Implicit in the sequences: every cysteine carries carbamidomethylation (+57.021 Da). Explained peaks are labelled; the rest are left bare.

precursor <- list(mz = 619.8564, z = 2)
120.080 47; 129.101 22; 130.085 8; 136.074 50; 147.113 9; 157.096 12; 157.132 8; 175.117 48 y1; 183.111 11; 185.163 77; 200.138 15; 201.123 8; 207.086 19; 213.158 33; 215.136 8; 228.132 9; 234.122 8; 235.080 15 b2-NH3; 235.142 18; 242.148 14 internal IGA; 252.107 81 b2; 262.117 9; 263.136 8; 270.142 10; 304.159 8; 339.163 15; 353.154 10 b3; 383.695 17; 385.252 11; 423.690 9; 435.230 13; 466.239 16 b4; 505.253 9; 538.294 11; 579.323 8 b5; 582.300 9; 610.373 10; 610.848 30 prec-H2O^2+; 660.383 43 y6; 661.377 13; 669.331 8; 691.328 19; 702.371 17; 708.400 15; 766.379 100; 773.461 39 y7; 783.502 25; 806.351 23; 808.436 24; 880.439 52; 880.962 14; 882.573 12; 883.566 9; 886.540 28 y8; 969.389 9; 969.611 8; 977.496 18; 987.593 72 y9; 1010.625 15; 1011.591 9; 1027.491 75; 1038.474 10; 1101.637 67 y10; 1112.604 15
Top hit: HNTLIGAMLLR
Probability: 99%
Modifications: none; Theoretical neutral mass: 1237.6965 Da; Precursor mass error: +1.4 ppm; Bonds covered: 6 of 10; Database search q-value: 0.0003
Probably mixed in: VIFNPSFPYR [z=2] - b2 213.16, y3 435.23, y4 582.30, y5 669.33, y6 766.38, y8 1027.49

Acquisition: The peptides come from proteins digested with trypsin. Run on Orbitrap Exploris 480, fragmented with HCD.